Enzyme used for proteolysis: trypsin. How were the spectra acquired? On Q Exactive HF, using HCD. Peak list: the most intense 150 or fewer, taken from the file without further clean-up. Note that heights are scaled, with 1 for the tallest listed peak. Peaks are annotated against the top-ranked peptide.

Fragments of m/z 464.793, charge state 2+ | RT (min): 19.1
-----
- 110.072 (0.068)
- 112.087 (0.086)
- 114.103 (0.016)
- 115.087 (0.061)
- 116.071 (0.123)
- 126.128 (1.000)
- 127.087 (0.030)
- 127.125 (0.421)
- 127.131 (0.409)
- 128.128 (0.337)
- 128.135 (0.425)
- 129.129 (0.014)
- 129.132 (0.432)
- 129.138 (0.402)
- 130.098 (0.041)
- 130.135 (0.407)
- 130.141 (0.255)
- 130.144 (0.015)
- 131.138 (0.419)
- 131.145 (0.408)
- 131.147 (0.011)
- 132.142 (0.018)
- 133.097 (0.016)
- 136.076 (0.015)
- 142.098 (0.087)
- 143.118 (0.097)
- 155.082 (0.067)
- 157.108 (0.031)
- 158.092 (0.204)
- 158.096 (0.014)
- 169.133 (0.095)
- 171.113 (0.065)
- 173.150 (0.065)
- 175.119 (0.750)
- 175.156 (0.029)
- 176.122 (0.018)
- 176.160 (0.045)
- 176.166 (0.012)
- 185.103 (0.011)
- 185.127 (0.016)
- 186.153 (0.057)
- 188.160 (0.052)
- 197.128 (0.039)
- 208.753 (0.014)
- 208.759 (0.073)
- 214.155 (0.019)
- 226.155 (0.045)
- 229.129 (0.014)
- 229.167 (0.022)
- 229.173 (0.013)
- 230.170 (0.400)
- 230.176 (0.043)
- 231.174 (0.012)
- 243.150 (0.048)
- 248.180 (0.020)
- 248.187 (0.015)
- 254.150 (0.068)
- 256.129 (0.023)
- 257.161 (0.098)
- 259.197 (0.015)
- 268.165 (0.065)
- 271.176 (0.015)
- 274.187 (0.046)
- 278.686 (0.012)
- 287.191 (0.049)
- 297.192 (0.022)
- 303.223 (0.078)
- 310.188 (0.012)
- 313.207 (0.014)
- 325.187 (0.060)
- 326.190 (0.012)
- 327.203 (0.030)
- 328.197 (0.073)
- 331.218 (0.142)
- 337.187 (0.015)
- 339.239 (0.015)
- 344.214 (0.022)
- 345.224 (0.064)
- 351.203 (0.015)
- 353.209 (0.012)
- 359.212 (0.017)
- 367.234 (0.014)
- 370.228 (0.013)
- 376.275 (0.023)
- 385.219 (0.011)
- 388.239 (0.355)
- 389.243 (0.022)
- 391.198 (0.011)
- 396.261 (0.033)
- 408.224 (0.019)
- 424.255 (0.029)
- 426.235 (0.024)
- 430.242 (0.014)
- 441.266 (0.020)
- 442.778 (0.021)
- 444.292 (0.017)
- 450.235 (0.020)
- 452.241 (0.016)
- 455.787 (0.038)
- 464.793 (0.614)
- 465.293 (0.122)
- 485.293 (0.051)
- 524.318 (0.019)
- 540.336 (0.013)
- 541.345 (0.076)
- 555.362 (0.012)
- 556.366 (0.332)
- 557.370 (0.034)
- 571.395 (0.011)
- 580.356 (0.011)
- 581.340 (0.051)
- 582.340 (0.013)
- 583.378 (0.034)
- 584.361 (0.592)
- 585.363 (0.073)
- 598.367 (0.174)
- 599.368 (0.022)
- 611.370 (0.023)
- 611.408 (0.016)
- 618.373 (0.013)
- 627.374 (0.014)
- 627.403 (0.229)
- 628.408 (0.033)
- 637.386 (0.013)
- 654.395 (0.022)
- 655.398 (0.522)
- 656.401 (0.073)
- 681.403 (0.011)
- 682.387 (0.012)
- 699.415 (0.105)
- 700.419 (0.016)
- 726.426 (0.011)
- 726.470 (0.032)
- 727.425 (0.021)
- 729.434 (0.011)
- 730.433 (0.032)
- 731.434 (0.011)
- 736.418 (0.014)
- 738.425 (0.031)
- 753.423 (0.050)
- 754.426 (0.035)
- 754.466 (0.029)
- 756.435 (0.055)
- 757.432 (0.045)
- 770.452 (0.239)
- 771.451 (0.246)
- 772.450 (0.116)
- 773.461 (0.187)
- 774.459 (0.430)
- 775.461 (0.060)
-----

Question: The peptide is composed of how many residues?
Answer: Residue count: 7.

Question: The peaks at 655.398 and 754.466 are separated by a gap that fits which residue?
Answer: Gap 99.068: valine (V), residue mass 99.068.

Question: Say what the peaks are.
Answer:
ion	m/z
imm R-NH3	112.09
reporter ion	126.13
internal GP-CO	127.09
reporter ion	127.13
reporter ion	127.13
reporter ion	128.13
reporter ion	128.14
reporter ion	129.13
reporter ion	129.13
reporter ion	129.14
reporter ion	130.14
reporter ion	130.14
reporter ion	130.14
reporter ion	131.14
reporter ion	131.15
reporter ion	131.15
reporter ion isotope	132.14
internal VA-CO	143.12
internal GP	155.08
y1-H2O	157.11
y1-NH3	158.09
internal PV-CO	169.13
internal VA	171.11
y1	175.12
y1 isotope	176.12
internal PV	197.13
whole tag	230.17
whole tag isotope	231.17
internal GPV	254.15
y2-NH3	257.16
internal PVA	268.17
y5++	271.18
y2	274.19
a1	303.22
internal GPVA	325.19
internal GPVA isotope	326.19
y3-NH3	328.20
b1	331.22
y3	345.22
internal PVAV	367.23
b2-H2O	370.23
b2	388.24
b2 isotope	389.24
y4	444.29
parent-H2O++	455.79
parent++	464.79
parent++ isotope	465.29
b3	485.29
y5-NH3	524.32
y5	541.35
a4	556.37
a4 isotope	557.37
y6-NH3	581.34
y6-NH3 isotope	582.34
b4	584.36
b4 isotope	585.36
y6	598.37
y6 isotope	599.37
a5	627.40
a5 isotope	628.41
b5-H2O	637.39
b5	655.40
b5 isotope	656.40
a6	726.47
b6	754.47

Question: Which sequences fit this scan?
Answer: (+229.16)-TGPVAVR
Est. probability: 0.99

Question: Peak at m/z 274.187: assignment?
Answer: The peak at m/z 274.187 comes from y2, that is, the last 2 residues (VR), charge 1+.